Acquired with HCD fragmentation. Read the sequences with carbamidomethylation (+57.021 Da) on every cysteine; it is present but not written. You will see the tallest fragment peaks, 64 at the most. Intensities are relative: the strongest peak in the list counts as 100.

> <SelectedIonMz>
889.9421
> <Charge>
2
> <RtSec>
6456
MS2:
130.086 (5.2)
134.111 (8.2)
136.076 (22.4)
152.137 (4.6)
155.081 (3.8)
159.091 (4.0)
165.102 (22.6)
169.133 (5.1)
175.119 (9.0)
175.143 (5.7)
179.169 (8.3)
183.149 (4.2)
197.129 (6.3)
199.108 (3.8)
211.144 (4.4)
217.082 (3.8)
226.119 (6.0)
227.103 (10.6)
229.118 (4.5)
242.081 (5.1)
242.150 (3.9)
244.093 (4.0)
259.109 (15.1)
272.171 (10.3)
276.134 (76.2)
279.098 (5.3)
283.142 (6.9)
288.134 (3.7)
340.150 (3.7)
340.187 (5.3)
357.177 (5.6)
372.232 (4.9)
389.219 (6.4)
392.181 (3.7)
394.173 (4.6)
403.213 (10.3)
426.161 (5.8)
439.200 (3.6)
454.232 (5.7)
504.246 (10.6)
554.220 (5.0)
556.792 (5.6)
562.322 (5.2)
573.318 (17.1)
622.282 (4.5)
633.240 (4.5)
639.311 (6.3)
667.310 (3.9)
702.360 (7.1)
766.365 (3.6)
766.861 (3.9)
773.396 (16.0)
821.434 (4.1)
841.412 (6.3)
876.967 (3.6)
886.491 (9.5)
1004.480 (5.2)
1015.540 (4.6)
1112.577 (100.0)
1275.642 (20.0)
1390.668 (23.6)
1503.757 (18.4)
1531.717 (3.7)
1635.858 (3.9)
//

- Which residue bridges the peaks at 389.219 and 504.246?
  Peak-to-peak difference 115.027; matches aspartate (D), residue mass 115.027.

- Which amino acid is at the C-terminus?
  Arginine (R).

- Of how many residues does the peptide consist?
  15 residues.

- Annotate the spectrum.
  1112.577 y10, 276.134 b2, 1390.668 y12, 136.076 imm. Y, 1275.642 y11, 1503.757 y13, 573.318 y5, 773.396 y7, 259.109 b2-17, 227.103 internal-PE, 504.246 b4, 403.213 y3, 272.171 y2, 886.491 y8, 175.119 y1, 702.360 y6, 389.219 b3, 639.311 a5, 556.792 y10(2+), 357.177 internal-QID, 279.098 internal-DY, 340.187 internal-PEI, 229.118 internal-ID, 242.150 internal-QI, 667.310 b5, 199.108 internal-PE-28, 392.181 internal-IDY

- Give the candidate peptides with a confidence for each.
  FQIDYPEIAEGIMPR
Match confidence: 0.99
Lower-ranked matches: n/a

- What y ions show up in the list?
  y1, y2, y3, y5, y6, y7, y8, y10, y11, y12 and y13.

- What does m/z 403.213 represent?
  m/z 403.213: y3, the last 3 residues (MPR), charge 1+.